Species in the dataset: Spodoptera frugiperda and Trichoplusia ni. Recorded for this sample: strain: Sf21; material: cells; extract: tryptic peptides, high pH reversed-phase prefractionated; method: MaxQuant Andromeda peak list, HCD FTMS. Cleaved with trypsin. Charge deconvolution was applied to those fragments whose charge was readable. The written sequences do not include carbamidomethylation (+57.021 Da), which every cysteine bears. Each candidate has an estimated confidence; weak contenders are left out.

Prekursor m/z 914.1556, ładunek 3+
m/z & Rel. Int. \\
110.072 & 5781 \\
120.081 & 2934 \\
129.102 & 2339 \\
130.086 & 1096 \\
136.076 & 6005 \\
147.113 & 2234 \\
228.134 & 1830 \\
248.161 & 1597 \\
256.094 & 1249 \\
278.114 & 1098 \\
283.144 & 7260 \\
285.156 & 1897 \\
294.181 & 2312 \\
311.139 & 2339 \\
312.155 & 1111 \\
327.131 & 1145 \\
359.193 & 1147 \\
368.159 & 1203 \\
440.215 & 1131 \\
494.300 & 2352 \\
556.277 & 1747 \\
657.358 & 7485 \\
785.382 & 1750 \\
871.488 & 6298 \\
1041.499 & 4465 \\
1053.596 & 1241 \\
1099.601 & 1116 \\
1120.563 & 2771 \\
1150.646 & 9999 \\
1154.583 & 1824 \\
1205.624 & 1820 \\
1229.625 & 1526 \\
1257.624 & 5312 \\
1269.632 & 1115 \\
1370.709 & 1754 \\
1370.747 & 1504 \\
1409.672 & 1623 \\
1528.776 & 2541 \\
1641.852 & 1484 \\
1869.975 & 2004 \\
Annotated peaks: 147.113 -> y1 | 248.161 -> y2 | 871.488 -> y8 | 1099.601 -> y10 | 1370.747 -> y13 | 1120.563 -> b10 | 1257.624 -> b11 | 1370.709 -> b12 | 1528.776 -> b14 | 1641.852 -> b15 | 1869.975 -> b17 | 129.102 -> y1-H2O | 130.086 -> y1-NH3 | 359.193 -> y3-H2O | 1229.625 -> a11 | 285.156 -> int(NGL) | 327.131 -> int(DPN) | 440.215 -> int(LDPN) | 110.072 -> immonium H
Best candidate: KPDLHTAEVEHLTGILDPNGLIETK (prob. 90%)
Calculated monoisotopic mass: 2739.4443 Da
Error: +0.2 ppm
Share of listed intensity explained: 42%
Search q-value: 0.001
Residues whose order the peaks leave open: K1-E10, T13-G14, L16-D17, P18-E23